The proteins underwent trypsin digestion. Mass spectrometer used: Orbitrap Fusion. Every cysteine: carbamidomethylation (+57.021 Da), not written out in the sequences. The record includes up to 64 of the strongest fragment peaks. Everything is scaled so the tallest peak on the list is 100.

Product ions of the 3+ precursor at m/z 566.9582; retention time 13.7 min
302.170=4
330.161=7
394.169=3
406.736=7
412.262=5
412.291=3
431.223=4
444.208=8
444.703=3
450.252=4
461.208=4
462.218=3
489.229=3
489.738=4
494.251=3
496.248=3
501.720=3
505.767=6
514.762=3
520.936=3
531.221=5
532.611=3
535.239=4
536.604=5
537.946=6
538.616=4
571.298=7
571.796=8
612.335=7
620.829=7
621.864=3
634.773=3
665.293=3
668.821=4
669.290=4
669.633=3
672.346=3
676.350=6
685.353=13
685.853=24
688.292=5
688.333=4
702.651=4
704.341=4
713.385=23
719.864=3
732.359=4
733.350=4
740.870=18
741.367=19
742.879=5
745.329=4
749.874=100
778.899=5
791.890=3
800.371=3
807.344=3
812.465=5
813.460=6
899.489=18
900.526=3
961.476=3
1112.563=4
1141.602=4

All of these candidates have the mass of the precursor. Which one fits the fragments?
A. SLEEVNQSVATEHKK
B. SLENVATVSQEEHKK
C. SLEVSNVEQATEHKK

Answer: A
The b and y ions that match come to 13 for A, 5 for B and 5 for C.

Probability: 99%
Identified fragments: {"749.874": "y13++", "713.385": "y6", "741.367": "y13-NH3++", "740.870": "y13-H2O++", "899.489": "y8", "685.353": "y12++", "571.796": "y10++ M+1", "620.829": "y11++", "330.161": "b3", "406.736": "y7++", "571.298": "y10++", "505.767": "y9-NH3++", "537.946": "y14+++", "676.350": "y12-H2O++", "812.465": "y7", "412.262": "y3", "302.170": "a3", "450.252": "y8++", "1141.602": "y10", "800.371": "b7", "496.248": "TEHK internal"}